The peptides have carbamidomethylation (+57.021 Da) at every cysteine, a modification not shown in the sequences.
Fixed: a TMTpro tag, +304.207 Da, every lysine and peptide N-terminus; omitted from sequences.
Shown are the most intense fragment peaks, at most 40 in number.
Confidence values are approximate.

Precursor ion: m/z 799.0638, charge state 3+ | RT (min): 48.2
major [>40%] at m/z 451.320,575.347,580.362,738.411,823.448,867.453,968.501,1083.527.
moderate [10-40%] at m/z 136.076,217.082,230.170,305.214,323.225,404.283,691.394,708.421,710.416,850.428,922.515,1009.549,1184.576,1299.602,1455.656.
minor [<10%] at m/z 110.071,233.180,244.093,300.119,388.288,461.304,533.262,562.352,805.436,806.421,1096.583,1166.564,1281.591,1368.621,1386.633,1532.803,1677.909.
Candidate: VGNYETDTN[+0.9840]SSVDQEK, probability 99%
PTMs: deamidation on N9; Molecular formula: C88[13C]14H161N21[15N]4O40; Calculated mass: 2394.1684 Da; Share of listed intensity explained: 91%; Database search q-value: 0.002; Measured neutral mass: 2394.170 Da; Stretches of unproven order: none
Annotation: [(867.453, "b5"), (823.448, "y4"), (451.320, "y1"), (738.411, "b4"), (575.347, "b3"), (580.362, "y2"), (1083.527, "b7"), (968.501, "b6"), (708.421, "y3"), (404.283, "b1"), (691.394, "y3-NH3"), (136.076, "imm. Y"), (1184.576, "b8"), (217.082, "int(TD)"), (1455.656, "b11-H2O"), (1299.602, "b9"), (922.515, "y5"), (305.214, "cleaved tag"), (1009.549, "y6"), (710.416, "a4"), (850.428, "b5-NH3"), (1281.591, "b9-H2O"), (1166.564, "b8-H2O"), (562.352, "y2-H2O"), (1386.633, "b10"), (244.093, "int(DQ)"), (1096.583, "y7"), (806.421, "y4-NH3"), (461.304, "b2"), (805.436, "y4-H2O"), (1368.621, "b10-H2O")]

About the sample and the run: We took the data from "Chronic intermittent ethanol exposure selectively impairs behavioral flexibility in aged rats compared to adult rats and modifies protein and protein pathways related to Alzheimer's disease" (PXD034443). The material is from Rattus norvegicus. Conditions of this sample: material: hippocampus; time: aged (70 weeks old at start); tmt mix: ethanol gavage and water gavage rats; fraction: 11. Cleavage enzyme: trypsin. Mass spectrometer: Q Exactive HF.